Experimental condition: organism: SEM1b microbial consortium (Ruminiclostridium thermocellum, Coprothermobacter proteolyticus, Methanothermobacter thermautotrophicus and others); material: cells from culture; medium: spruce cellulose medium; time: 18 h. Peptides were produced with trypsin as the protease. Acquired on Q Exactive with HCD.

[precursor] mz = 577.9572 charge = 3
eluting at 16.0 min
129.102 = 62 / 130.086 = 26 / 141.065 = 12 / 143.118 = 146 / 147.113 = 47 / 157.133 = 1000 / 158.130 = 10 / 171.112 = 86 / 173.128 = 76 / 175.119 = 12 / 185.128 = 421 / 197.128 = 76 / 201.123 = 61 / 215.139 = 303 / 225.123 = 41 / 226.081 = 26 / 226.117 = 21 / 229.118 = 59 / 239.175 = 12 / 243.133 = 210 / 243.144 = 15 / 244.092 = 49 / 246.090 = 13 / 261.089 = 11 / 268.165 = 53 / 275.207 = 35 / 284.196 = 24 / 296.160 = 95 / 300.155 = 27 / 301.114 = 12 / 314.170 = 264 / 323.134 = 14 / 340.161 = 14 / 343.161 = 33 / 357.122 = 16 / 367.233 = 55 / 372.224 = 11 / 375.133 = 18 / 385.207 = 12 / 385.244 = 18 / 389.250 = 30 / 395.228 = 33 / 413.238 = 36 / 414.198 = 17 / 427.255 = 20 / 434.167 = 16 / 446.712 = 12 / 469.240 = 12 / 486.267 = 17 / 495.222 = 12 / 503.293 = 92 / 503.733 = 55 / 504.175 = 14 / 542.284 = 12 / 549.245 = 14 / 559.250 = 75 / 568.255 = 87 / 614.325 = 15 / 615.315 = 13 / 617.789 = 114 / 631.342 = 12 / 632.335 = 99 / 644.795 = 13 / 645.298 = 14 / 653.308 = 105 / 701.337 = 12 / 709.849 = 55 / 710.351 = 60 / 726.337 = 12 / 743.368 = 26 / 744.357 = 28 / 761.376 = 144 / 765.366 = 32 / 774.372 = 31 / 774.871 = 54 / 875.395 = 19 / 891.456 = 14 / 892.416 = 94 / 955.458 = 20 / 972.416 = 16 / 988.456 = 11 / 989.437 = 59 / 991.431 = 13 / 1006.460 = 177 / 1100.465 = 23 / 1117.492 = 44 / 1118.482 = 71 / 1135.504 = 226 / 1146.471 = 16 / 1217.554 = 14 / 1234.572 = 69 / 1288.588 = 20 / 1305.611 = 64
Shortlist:
* AIELAVENMEENNKK (near certain, 99%)
PTMs: none | Elemental formula: C72H122N20O27S | Calculated monoisotopic mass: 1730.8509 Da | Precursor mass error: -0.7 ppm | Share of listed intensity explained: 90% | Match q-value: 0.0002 | Protein match: Cysteine desulfurase IscS (iscS, A3DDC6) | Position in protein: 252-266
Fragment matches: 147.113 -> y1, 275.207 -> y2, 389.250 -> y3, 503.293 -> y4, 632.335 -> y5, 761.376 -> y6, 892.416 -> y7, 446.712 -> y7²⁺, 1006.460 -> y8, 503.733 -> y8²⁺, 1135.504 -> y9, 568.255 -> y9²⁺, 1234.572 -> y10, 617.789 -> y10²⁺, 1305.611 -> y11, 653.308 -> y11²⁺, 709.849 -> y12²⁺, 774.372 -> y13²⁺, 185.128 -> b2, 314.170 -> b3, 427.255 -> b4, 129.102 -> y1-H2O, 130.086 -> y1-NH3, 372.224 -> y3-NH3, 486.267 -> y4-NH3, 614.325 -> y5-H2O, 615.315 -> y5-NH3, 743.368 -> y6-H2O, 744.357 -> y6-NH3, 875.395 -> y7-NH3, 988.456 -> y8-H2O, 989.437 -> y8-NH3, 495.222 -> y8-NH3²⁺, 1117.492 -> y9-H2O, 1118.482 -> y9-NH3, 559.250 -> y9-H2O²⁺, 1217.554 -> y10-NH3, 1288.588 -> y11-NH3, 644.795 -> y11-NH3²⁺, 701.337 -> y12-NH3²⁺, 765.366 -> y13-H2O²⁺, 296.160 -> b3-H2O, 157.133 -> a2, 143.118 -> internal AV-CO, 171.112 -> internal AV, 201.123 -> internal VE-CO, 215.139 -> internal IE-CO, 225.123 -> internal IE-H2O, 226.081 -> internal EN-H2O, 229.118 -> internal VE, 243.133 -> internal IE, 243.144 -> internal NK, 244.092 -> internal EN, 246.090 -> internal NM, 261.089 -> internal ME, 284.196 -> internal LAV, 300.155 -> internal AVE, 343.161 -> internal VEN, 357.122 -> internal ENM-H2O, 375.133 -> internal ENM, 413.238 -> internal ELAV, 414.198 -> internal AVEN, 504.175 -> internal ENME, 645.298 -> y11-NH3²⁺ 13C, 710.351 -> y12²⁺ 13C, 774.871 -> y13²⁺ 13C